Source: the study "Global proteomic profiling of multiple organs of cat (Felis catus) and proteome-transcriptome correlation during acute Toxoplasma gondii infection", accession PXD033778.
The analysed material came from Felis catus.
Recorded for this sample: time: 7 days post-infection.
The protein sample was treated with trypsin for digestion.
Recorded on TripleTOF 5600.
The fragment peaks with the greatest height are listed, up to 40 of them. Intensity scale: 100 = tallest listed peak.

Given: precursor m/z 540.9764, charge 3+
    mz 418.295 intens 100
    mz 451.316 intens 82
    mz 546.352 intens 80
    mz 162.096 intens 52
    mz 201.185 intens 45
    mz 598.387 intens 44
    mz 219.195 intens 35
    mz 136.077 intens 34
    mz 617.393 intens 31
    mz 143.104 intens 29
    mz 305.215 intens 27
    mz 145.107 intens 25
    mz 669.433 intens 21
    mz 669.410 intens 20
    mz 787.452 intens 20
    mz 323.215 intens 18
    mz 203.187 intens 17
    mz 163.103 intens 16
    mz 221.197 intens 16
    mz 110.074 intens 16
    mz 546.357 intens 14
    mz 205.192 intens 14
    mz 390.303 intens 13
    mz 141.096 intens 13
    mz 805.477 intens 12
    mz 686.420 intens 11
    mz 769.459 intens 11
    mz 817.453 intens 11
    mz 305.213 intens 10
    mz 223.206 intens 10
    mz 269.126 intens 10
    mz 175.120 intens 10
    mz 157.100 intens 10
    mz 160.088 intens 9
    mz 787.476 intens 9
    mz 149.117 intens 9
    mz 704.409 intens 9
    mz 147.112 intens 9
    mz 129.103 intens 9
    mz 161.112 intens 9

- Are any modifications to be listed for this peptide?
  Yes, it carries an iTRAQ 8-plex tag on the N-terminus, oxidation on M6 and an iTRAQ 8-plex tag on K9.

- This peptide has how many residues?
  Length: 9 residues.

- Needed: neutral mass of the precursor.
  A neutral mass of 1619.907 Da follows from (m/z − 1.00728) × 3.

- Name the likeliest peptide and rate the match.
  1. [iTRAQ8plex]-IQASTM[Oxidation]AFK[iTRAQ8plex] [confident]

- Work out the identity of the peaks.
  451.316 (y1); 598.387 (y2); 669.433 (y3); 418.295 (b1); 546.357 (b2); 617.393 (b3); 805.477 (b5); 686.420 (b4-H2O); 787.452 (b5-H2O); 390.303 (a1); 305.213 (intact tag)

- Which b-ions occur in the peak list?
  b1, b2, b3 and b5.

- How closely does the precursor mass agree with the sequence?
  Since the calculated m/z is 540.9795, the error works out to -5.7 ppm.

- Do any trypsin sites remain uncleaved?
  None were missed.

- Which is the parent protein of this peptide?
  Transgelin (TAGLN2, A0ABI7XMM5), residues 148 to 156.